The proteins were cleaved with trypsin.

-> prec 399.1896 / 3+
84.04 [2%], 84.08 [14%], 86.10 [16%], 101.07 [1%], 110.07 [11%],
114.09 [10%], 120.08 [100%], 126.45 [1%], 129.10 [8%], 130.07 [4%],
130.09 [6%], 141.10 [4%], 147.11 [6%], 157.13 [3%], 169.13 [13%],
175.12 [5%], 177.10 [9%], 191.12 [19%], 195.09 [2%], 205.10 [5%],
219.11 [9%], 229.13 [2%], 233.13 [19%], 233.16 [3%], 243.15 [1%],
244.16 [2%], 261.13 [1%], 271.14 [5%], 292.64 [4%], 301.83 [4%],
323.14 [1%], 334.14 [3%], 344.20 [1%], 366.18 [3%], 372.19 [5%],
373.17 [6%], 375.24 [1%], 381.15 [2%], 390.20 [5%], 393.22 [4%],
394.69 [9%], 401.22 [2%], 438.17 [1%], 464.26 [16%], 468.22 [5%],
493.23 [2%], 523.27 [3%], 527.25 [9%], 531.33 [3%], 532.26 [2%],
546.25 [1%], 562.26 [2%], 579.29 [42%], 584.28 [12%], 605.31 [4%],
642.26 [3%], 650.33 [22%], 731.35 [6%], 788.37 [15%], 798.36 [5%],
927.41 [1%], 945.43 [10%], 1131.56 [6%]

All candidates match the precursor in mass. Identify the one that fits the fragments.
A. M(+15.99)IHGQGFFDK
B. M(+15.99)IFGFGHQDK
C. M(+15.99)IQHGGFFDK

M(+15.99)IFGFGHQDK, labeled B. Match counts for b and y ions: 3 for A, 10 for B and 3 for C.

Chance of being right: 99%
Assigned peaks: 84.04: immonium Q-NH3, 84.08: immonium K-NH3, 86.10: immonium L/I, 101.07: immonium Q, 110.07: immonium H, 120.08: immonium F, 129.10: y1-H2O, 130.09: y1-NH3, 147.11: y1, 177.10: internal FG-CO, 195.09: internal GH, 205.10: internal FG, 233.13: a2, 261.13: b2, 292.64: y5++, 344.20: b3-CH4SO, 366.18: y6++, 372.19: y3-H2O, 373.17: y3-NH3, 381.15: internal HQD, 390.20: y3, 394.69: y7++, 401.22: b4-CH4SO, 438.17: internal GHQD, 468.22: y8++, 584.28: y5, 605.31: b6-CH4SO, 731.35: y6, 788.37: y7
Probably co-isolated: FADAFAR, charge 2, m/z 399.20; its peaks: 175.12: y1, 219.11: b2, 334.14: b3, 393.22: y3, 464.26: y4, 579.29: y5, 650.33: y6